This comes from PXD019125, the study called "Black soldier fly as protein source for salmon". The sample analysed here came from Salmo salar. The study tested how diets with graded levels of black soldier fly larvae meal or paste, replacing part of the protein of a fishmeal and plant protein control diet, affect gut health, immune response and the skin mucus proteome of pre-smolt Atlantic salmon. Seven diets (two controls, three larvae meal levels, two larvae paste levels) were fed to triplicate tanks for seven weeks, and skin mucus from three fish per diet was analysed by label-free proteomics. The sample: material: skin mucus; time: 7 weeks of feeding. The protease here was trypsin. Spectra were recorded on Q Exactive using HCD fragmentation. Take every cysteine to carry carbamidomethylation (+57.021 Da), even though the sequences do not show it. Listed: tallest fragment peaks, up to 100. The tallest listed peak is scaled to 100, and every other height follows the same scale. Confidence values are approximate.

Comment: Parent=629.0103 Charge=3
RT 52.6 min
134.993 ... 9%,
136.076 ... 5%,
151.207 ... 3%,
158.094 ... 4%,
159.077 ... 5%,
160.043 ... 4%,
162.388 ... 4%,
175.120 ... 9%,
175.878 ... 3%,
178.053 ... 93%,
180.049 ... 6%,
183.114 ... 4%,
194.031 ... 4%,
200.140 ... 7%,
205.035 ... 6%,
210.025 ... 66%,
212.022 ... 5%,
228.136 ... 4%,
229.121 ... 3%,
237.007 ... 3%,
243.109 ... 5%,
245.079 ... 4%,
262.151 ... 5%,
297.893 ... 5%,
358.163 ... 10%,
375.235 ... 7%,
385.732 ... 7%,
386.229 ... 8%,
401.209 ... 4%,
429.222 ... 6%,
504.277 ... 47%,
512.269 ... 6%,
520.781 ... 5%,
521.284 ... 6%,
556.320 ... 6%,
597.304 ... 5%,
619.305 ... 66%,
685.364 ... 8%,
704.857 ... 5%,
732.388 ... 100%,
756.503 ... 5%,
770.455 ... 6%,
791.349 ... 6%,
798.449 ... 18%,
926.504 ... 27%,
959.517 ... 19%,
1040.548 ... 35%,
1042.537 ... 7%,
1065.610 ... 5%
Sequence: TGQLRELQNIIDEISR (very high)
Modifications: none | Elemental formula: C79H137N25O28 | Calculated mass: 1884.0065 Da | Mass error: +1.4 ppm | Cleavages seen: 12 of 15 | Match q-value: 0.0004 | Stretches of unproven order: T1-G2, Q3-R5
Peak assignments: 158.094 y1-NH3, 159.077 b2, 175.120 y1, 200.140 int. NI-CO, 228.136 int. NI, 243.109 int. QN, 245.079 int. DE, 262.151 y2, 358.163 int. IDE, 375.235 y3, 504.277 y4, 512.269 b9-NH3(2+), 520.781 b9(2+), 521.284 b9(2+)+i, 556.320 b5, 619.305 y5, 685.364 b6, 732.388 y6, 770.455 a7, 798.449 b7, 926.504 b8, 959.517 y8, 1040.548 b9